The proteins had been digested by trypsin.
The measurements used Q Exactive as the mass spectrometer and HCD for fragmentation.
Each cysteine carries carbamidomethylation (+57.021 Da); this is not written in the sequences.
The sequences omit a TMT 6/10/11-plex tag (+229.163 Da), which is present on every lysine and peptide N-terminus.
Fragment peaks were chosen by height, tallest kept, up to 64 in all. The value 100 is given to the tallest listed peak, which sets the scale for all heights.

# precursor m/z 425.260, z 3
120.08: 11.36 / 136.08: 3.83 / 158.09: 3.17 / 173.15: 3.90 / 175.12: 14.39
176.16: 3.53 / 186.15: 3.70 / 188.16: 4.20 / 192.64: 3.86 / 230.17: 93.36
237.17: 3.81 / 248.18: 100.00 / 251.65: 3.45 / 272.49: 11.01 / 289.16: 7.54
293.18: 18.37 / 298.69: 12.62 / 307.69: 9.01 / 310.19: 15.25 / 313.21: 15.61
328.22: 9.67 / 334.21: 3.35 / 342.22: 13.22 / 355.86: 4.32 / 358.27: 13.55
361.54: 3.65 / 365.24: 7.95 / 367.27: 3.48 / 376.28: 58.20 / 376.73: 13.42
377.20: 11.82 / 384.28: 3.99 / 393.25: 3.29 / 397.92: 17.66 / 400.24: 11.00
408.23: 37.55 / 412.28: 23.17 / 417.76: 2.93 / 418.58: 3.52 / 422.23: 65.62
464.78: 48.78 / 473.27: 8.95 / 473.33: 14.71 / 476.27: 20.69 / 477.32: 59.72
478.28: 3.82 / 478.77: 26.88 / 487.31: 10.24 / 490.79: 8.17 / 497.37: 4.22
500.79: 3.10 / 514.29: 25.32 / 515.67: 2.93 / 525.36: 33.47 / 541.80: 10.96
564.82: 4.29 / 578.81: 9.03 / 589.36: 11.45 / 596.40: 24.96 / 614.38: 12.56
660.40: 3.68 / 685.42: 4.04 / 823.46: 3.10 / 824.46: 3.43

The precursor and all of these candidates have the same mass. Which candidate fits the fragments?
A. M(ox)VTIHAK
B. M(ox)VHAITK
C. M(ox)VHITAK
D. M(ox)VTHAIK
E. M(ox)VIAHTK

(E)
Ion types: b and y; matched: 3 for A, 4 for B, 3 for C, 3 for D and 9 for E.

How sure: almost certain
Explained peaks:
376.28	y1
477.32	y2
614.38	y3
307.69	y3^2
685.42	y4
377.20	b1
476.27	b2
589.36	b3
660.40	b4
358.27	y1-18
298.69	y3-18^2
334.21	y4-18^2
412.28	b2-64
525.36	b3-64
596.40	b4-64
230.17	tag ion